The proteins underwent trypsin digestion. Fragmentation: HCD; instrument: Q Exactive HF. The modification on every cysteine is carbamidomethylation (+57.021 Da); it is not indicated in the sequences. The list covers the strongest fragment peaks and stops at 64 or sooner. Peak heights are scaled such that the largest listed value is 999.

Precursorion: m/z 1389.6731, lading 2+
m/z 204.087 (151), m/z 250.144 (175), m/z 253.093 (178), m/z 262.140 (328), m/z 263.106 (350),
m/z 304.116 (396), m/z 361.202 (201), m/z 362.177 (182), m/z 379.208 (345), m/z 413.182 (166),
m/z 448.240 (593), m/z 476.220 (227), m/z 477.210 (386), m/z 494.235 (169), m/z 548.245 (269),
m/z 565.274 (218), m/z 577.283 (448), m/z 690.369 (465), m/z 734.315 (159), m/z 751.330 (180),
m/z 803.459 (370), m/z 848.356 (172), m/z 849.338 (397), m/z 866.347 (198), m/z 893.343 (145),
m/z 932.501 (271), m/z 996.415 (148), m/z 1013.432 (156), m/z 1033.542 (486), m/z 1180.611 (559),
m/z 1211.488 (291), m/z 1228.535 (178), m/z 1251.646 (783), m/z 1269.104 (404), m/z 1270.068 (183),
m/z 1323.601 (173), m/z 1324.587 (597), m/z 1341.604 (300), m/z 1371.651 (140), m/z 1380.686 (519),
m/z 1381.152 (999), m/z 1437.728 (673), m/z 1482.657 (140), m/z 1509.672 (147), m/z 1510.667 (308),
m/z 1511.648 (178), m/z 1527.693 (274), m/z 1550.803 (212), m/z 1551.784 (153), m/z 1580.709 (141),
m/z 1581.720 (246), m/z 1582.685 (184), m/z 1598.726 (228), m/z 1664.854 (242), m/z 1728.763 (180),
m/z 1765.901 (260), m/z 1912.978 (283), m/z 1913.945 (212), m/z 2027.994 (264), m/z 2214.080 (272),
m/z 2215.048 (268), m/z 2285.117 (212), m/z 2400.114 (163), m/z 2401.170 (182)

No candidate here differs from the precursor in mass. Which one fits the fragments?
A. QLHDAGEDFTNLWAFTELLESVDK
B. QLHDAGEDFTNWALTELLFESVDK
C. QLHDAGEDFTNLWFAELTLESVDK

A
Match counts for b and y ions: 29 for A, 22 for B and 26 for C.

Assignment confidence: high
Annotation: 262.140 = y2 +DK | 361.202 = y3 +V | 448.240 = y4 +S | 577.283 = y5 +E | 690.369 = y6 +L | 803.459 = y7 +L | 932.501 = y8 +E | 1033.542 = y9 +T | 1180.611 = y10 +F | 1251.646 = y11 +A | 1437.728 = y12 +W | 1550.803 = y13 +L | 1664.854 = y14 +N | 1765.901 = y15 +T | 1912.978 = y16 +F | 2027.994 = y17 +D | 2214.080 = y19 +GE | 2285.117 = y20 +A | 2400.114 = y21 +D | 1269.104 = y22++ +H | 379.208 = b3 +QLH | 494.235 = b4 +D | 565.274 = b5 +A | 751.330 = b7 +GE | 1013.432 = b9 +DF | 1228.535 = b11 +TN | 1341.604 = b12 +L | 1527.693 = b13 +W | 1598.726 = b14 +A | 362.177 = b3-NH3 | 476.220 = b4-H2O | 477.210 = b4-NH3 | 548.245 = b5-NH3 | 734.315 = b7-NH3 | 848.356 = b8-H2O | 849.338 = b8-NH3 | 996.415 = b9-NH3 | 1211.488 = b11-NH3 | 1323.601 = b12-H2O | 1324.587 = b12-NH3 | 1509.672 = b13-H2O | 1510.667 = b13-NH3 | 1580.709 = b14-H2O | 1581.720 = b14-NH3 | 1728.763 = b15-NH3 | 1381.152 = parent-NH3++ | 253.093 = HD internal